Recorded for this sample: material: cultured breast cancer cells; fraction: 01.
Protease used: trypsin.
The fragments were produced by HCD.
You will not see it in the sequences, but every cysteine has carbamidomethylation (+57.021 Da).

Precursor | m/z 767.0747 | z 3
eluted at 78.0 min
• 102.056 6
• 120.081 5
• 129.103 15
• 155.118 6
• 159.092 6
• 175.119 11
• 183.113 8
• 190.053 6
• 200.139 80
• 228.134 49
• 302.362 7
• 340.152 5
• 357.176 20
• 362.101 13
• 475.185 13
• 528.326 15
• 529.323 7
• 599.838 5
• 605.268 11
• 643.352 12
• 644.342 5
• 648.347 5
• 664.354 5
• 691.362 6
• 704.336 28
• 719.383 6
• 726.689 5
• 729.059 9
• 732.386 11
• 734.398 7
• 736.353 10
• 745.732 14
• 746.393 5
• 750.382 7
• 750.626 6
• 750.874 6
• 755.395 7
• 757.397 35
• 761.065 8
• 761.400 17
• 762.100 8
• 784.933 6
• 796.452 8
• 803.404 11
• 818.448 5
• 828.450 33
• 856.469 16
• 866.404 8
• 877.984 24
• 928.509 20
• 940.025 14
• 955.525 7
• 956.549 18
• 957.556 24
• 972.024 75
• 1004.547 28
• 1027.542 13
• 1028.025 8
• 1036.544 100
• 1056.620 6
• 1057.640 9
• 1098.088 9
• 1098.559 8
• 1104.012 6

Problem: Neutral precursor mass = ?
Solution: The m/z less the proton mass (1.00728), all multiplied by 3, is 2298.202 Da.

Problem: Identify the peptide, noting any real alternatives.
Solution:
- NLESTVSQIEKEKM(+15.99)LLQHR (prob. 99%)

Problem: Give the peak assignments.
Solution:
1036.544,y17++
200.139,a2+
972.024,y16++
228.134,b2+
828.450,y13++
1004.547,y17-CH4SO++
877.984,y14++
928.509,y15++
357.176,b3+
761.400,prec-NH3+++
940.025,y16-CH4SO++
1027.542,y17-H2O++
175.119,y1+
729.059,y18+++
796.452,y13-CH4SO++
1028.025,y17-NH3++
761.065,prec-H2O+++
691.362,y17+++
784.933,y12++
102.056,Imm-E
648.347,y16+++
340.152,b3-NH3+
599.838,y9++